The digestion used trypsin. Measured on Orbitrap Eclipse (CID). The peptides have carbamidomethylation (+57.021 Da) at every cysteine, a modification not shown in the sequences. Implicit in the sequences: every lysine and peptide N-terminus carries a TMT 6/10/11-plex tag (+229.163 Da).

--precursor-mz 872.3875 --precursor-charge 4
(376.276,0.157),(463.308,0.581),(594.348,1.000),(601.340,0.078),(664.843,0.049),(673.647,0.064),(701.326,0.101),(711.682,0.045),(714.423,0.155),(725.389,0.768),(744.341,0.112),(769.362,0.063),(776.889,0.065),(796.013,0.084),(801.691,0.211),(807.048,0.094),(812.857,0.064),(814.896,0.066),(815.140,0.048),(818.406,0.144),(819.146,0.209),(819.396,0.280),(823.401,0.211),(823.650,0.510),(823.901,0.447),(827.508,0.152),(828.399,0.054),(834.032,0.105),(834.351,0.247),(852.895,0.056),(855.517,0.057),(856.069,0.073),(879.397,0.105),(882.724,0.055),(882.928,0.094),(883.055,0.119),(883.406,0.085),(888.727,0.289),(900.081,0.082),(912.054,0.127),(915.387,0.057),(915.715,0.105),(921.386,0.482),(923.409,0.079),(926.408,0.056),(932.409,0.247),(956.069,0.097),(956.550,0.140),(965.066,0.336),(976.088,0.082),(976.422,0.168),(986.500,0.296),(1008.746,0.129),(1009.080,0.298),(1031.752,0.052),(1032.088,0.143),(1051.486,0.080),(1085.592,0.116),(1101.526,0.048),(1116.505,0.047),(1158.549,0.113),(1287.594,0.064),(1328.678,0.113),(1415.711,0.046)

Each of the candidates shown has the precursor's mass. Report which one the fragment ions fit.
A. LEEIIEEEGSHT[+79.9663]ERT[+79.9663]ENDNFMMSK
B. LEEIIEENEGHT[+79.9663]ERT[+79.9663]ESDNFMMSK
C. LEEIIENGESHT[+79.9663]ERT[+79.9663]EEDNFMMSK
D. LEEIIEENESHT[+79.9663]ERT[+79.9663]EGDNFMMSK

D
Ion matches (b and y): 16 for A, 17 for B, 15 for C and 23 for D.

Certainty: 95%
Fragment ions: 376.276 is y1, 463.308 is y2, 594.348 is y3, 601.340 is b3, 673.647 is b14^3, 714.423 is b4, 725.389 is y4, 776.889 is b11^2, 796.013 is b17^3, 812.857 is y11^2, 818.406 is b12-H3PO4^2, 827.508 is b5, 834.351 is b18^3, 882.928 is b13-H3PO4^2, 921.386 is b20^3, 923.409 is b13-NH3^2, 956.550 is b6, 965.066 is b21^3, 986.500 is y6, 1008.746 is b22^3, 1009.080 is b22^3 13C, 1051.486 is b15-H3PO4^2, 1085.592 is b7, 1101.526 is y7, 1158.549 is y8, 1287.594 is y9, 1328.678 is b9, 1415.711 is b10